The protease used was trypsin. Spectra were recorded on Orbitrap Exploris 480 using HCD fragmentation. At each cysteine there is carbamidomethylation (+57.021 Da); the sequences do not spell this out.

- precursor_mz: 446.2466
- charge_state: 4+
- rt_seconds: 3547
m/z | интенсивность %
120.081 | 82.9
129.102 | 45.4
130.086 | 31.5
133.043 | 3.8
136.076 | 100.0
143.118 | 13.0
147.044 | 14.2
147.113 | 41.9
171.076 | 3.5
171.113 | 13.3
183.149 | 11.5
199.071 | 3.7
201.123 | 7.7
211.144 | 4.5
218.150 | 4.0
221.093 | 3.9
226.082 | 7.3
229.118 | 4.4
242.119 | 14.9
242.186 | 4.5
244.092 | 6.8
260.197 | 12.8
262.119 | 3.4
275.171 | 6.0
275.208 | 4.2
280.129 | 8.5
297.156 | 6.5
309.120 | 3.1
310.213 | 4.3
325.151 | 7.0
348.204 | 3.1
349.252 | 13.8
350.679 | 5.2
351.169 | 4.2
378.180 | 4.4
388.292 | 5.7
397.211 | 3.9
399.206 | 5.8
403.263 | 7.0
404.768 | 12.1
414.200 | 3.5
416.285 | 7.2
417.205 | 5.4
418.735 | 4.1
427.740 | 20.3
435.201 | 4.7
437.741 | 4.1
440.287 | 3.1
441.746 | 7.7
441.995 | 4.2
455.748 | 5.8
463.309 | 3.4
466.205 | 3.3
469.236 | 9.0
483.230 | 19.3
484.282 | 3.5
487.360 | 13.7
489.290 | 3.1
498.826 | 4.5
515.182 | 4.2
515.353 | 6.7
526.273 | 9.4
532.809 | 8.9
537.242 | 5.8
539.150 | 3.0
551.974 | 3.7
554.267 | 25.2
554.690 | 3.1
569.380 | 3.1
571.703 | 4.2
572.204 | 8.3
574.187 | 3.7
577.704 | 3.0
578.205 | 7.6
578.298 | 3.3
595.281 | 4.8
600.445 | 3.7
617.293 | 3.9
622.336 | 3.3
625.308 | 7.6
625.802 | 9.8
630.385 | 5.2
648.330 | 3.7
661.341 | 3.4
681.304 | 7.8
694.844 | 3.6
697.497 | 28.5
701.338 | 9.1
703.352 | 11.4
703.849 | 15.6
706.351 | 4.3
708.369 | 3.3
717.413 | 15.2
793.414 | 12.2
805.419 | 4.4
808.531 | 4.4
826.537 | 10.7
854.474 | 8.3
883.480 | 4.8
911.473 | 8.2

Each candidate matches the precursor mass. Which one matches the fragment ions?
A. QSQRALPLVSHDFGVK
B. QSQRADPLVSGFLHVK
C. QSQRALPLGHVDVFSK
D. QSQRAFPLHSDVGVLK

D, i.e. QSQRAFPLHSDVGVLK.

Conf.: 99%
Marked peaks: imm F (120.081); y1-H2O+ (129.102); y1+ (147.113); y1-NH3+ (130.086); b5-NH3+ (554.267); y8++ (427.740); b4-NH3+ (483.230); b13-NH3++ (703.849); y7+ (717.413); b4-NH3++ (242.119); y2+ (260.197); int PL-CO (183.149); b13-H2O++ (703.352); b11-NH3++ (625.802); b6-NH3+ (701.338); y10++ (532.809); y8+ (854.474); b8-NH3+ (911.473); precursor-H2O++++ (441.746); b11-H2O++ (625.308); y4+ (416.285); y5+ (515.353); b7-H2O++ (399.206); b8-H2O++ (455.748); b6-H2O++ (350.679); y6+ (630.385); int PL (211.144); y2-H2O+ (242.186); b6-NH3++ (351.169); precursor-H2O++++ 13C (441.995); y8-H2O++ (418.735); y15+++ (551.974); b2-NH3+ (199.071); y9++ (484.282); int PLH (348.204)